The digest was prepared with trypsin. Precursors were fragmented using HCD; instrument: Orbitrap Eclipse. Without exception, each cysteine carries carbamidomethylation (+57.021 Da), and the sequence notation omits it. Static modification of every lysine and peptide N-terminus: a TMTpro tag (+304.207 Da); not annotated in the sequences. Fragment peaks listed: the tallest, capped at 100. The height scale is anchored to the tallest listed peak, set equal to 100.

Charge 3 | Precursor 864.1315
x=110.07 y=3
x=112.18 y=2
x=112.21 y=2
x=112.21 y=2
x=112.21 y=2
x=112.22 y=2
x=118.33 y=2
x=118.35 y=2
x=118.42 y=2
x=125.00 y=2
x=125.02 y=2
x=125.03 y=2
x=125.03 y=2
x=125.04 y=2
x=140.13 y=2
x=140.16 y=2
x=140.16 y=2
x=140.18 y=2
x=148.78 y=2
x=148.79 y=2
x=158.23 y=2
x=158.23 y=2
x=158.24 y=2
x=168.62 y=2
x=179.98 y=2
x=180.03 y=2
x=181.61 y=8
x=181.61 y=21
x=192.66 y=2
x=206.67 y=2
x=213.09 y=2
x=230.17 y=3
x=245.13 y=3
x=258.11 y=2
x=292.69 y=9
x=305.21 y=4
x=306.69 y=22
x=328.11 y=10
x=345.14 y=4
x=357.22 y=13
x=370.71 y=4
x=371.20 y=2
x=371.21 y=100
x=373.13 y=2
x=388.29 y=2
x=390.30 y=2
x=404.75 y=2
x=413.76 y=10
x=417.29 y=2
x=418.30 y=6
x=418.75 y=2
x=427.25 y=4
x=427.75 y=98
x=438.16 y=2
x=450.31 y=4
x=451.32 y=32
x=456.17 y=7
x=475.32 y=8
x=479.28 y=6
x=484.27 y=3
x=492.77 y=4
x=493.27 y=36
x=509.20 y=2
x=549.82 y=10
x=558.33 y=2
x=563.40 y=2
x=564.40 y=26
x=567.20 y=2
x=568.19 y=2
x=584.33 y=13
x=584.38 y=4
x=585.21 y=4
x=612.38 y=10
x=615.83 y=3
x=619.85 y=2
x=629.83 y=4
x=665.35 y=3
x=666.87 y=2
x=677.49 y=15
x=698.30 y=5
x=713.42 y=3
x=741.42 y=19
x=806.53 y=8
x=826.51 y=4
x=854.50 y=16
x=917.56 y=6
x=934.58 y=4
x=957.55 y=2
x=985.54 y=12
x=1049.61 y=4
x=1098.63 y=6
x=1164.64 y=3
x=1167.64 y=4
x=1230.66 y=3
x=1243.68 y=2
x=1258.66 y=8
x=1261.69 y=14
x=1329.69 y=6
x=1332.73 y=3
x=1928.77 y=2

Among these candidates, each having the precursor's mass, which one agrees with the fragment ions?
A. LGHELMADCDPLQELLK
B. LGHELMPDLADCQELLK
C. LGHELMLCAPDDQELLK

Result: C, LGHELMLCAPDDQELLK. Counting the matched b and y ions gives 15 for A, 15 for B and 26 for C.

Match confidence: 99%
Marked peaks: 110.07 -> immonium H, 213.09 -> internal-PD, 245.13 -> internal-LM, 258.11 -> internal-QE, 305.21 -> intact tag, 306.69 -> b3++, 328.11 -> internal-PDD, 371.21 -> b4++, 373.13 -> internal-DQE, 390.30 -> a1, 418.30 -> b1, 418.75 -> b5-H2O++, 427.75 -> b5++, 451.32 -> y1, 456.17 -> internal-PDDQ, 475.32 -> b2, 484.27 -> b6-H2O++, 493.27 -> b6++, 549.82 -> b7++, 564.40 -> y2, 584.38 -> a3, 585.21 -> internal-PDDQE, 612.38 -> b3, 629.83 -> b8++, 665.35 -> b9++, 666.87 -> y9++, 677.49 -> y3, 698.30 -> internal-PDDQEL, 713.42 -> a4, 741.42 -> b4, 806.53 -> y4, 826.51 -> a5, 854.50 -> b5, 917.56 -> y5-NH3, 934.58 -> y5, 957.55 -> a6, 985.54 -> b6, 1049.61 -> y6, 1098.63 -> b7, 1164.64 -> y7, 1230.66 -> a8, 1243.68 -> y8-H2O, 1258.66 -> b8, 1261.69 -> y8, 1329.69 -> b9, 1332.73 -> y9